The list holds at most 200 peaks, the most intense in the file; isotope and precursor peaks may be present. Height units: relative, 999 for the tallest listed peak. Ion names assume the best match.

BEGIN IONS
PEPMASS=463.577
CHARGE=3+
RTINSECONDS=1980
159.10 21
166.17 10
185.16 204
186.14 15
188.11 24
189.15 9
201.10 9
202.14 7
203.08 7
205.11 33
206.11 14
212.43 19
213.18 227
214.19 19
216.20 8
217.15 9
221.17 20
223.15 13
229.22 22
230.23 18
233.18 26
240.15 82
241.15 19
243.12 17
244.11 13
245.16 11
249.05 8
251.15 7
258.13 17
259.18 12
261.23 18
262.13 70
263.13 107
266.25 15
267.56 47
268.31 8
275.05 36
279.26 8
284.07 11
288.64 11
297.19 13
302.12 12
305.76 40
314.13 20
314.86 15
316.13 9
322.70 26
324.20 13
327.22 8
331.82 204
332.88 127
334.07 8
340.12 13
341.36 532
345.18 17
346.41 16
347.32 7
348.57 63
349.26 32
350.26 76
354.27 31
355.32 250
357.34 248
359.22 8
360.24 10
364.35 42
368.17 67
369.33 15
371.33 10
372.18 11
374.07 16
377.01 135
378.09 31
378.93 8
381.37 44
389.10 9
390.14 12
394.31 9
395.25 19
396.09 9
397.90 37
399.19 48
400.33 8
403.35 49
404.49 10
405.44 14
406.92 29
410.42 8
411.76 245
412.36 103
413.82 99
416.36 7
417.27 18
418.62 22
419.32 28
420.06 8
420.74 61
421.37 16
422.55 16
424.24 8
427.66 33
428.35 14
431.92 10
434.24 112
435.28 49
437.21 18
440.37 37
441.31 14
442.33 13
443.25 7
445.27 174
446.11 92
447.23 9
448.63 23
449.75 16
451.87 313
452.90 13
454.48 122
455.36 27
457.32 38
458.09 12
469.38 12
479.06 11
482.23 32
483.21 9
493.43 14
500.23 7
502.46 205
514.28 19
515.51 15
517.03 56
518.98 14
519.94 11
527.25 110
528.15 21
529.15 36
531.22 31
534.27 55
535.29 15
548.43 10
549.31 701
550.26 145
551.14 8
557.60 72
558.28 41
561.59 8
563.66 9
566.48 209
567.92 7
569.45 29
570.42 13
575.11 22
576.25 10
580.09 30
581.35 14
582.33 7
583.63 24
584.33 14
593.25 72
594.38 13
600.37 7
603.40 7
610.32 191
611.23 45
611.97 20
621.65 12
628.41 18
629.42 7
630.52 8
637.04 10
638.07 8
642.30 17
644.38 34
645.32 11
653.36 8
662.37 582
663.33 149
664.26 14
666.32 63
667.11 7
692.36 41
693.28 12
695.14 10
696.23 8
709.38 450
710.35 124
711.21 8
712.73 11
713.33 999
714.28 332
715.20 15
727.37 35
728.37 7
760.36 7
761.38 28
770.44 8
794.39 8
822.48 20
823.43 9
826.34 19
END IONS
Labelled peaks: 205.11 y(1) +W, 434.24 y(3) +TK, 549.31 y(4) +D, 662.37 y(5) +L, 331.82 y(5)++, 761.38 y(6) +V, 445.27 y(7)++ +K, 502.46 y(8)++ +N, 566.48 y(9)++ +Q, 727.37 b(6), 240.15 b(2)-H2O, 610.32 b(5)-H2O, 709.38 b(6)-H2O, 355.32 b(6)-H2O++, 411.76 b(7)-H2O++, 159.10 immonium W, 550.26 y(4) 13C, 611.23 b(5)-H2O 13C, 663.33 y(5) 13C, 710.35 b(6)-H2O 13C, 728.37 b(6) 13C
Best match: EQQNKVLDTKW (99%)
PTMs: none
Chemical formula: C61H97N17O20
Calculated mass: 1387.7096 Da
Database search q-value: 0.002
Neutral mass: 1387.709 Da

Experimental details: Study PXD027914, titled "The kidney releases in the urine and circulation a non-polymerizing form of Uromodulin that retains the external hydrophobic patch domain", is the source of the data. The sample was taken from Homo sapiens. Enzymatic digestion was performed using chymotrypsin. The spectra were recorded with CID fragmentation. MS2 resolution: low (0.5 m/z tolerance).